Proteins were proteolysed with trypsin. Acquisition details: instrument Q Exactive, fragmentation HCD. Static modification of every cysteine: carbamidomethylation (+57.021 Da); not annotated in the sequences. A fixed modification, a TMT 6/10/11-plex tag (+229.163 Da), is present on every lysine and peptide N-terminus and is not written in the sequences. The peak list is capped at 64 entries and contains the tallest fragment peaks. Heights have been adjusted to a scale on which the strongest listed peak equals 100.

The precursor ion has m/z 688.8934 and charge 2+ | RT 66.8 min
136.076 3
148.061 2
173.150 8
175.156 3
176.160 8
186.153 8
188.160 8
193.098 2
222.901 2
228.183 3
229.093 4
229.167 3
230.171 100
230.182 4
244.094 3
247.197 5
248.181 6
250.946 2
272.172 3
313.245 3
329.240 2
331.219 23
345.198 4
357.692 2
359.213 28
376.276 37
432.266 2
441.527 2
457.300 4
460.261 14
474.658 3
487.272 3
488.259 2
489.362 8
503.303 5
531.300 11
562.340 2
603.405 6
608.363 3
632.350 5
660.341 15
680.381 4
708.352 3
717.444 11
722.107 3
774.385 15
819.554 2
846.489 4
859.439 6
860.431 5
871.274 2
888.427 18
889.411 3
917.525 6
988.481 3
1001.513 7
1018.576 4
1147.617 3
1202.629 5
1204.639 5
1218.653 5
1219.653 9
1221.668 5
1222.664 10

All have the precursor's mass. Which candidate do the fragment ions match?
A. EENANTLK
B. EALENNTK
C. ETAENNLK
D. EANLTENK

Final answer: C, ETAENNLK.

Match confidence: confident, 99%
Peaks accounted for:
376.28 → y1
489.36 → y2
603.41 → y3
717.44 → y4
846.49 → y5
917.53 → y6
1018.58 → y7
359.21 → b1
460.26 → b2
531.30 → b3
660.34 → b4
774.39 → b5
888.43 → b6
1001.51 → b7
331.22 → a1
432.27 → a2
503.30 → a3
632.35 → a4
860.43 → a6
680.38 → precursor-NH3 2+
229.09 → internal NN
244.09 → internal EN
230.17 → cleaved tag